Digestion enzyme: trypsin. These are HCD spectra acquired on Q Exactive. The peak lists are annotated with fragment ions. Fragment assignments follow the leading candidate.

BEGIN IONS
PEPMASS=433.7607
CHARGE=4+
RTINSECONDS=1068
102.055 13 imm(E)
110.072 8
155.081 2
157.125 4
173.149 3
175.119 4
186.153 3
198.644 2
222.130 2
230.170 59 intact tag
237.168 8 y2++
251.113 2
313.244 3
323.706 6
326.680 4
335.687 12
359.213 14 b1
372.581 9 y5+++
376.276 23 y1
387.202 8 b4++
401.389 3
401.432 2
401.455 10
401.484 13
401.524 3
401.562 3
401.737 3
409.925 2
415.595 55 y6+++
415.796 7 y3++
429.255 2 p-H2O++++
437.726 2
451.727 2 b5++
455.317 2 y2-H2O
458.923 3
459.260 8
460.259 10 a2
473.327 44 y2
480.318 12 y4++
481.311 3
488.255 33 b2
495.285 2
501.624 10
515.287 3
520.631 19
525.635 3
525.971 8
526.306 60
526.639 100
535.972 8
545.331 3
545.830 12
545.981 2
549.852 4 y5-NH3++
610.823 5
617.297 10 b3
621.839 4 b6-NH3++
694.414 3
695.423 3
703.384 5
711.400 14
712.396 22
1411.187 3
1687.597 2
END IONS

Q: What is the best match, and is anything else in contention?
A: (tmt)-EEEREK(tmt)PK(tmt) 0.99

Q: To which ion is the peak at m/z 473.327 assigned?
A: The peak at m/z 473.327 is y2: the last 2 residues (PK), charge 1+.

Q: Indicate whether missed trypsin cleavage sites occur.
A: 1 missed: after R4.

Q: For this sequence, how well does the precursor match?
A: The theoretical value, m/z 433.7607, yields a relative error of +0.1 ppm.